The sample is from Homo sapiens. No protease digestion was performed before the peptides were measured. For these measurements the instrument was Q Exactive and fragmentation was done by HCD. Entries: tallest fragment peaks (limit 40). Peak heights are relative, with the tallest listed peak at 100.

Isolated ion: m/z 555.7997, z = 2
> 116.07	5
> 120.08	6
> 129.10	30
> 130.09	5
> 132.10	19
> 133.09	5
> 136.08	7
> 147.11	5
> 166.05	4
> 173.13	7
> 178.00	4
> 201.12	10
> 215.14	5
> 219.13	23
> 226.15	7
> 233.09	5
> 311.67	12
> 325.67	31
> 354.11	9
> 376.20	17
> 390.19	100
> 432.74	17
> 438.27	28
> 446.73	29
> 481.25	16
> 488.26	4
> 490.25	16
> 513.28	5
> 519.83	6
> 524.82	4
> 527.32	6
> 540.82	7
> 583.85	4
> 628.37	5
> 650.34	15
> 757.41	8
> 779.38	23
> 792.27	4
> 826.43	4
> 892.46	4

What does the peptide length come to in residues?
10 residues long.

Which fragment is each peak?
y1 = 132.10; y2 = 219.13; b5 = 513.28; b6 = 650.34; b6²⁺ = 325.67; b7 = 779.38; b7²⁺ = 390.19; b8 = 892.46; b8²⁺ = 446.73; b9²⁺ = 490.25; y2-H2O = 201.12; b9-H2O²⁺ = 481.25

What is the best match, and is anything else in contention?
SPRTAHEISL, confident, 99%

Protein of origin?
Nuclear receptor corepressor 1 (NCOR1, O75376), residues 1234 to 1243.

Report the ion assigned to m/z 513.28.
Assignment for m/z 513.28: b5, i.e. the first 5 residues (SPRTA), charge 1+.

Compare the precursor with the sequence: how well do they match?
theoretical_mz=555.7987; error=+1.7 ppm.

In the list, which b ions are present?
b5, b6, b7, b8 and b9.